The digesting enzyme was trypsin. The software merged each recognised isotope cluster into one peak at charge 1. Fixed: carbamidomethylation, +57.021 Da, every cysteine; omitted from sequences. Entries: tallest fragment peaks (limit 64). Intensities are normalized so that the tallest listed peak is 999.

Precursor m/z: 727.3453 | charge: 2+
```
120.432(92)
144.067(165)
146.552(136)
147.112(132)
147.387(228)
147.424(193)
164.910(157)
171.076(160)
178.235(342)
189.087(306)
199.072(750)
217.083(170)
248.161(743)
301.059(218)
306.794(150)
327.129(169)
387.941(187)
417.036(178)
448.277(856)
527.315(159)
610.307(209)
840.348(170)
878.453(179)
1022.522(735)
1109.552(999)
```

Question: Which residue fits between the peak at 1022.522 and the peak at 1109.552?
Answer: The peaks are 87.030 apart, matching serine (S) with residue mass 87.032.

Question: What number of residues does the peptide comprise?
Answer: Its length is 13 residues.

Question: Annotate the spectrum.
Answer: 147.112 y1 | 189.087 a2 | 199.072 b2-18 | 217.083 b2 | 248.161 y2 | 327.129 b3-18 | 448.277 y4 | 610.307 y11-18^2+ | 1022.522 y9 | 1109.552 y10

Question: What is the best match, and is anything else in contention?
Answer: DTQSSDCVISITK (almost certain, 99%)

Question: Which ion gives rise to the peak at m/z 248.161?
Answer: The peak at m/z 248.161 belongs to y2, i.e. the last 2 residues (TK), charge 1+.

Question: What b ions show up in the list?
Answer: b2.

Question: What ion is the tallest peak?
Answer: The peak at m/z 1109.552 comes from y10, that is, the last 10 residues (SSDCVISITK), charge 1+.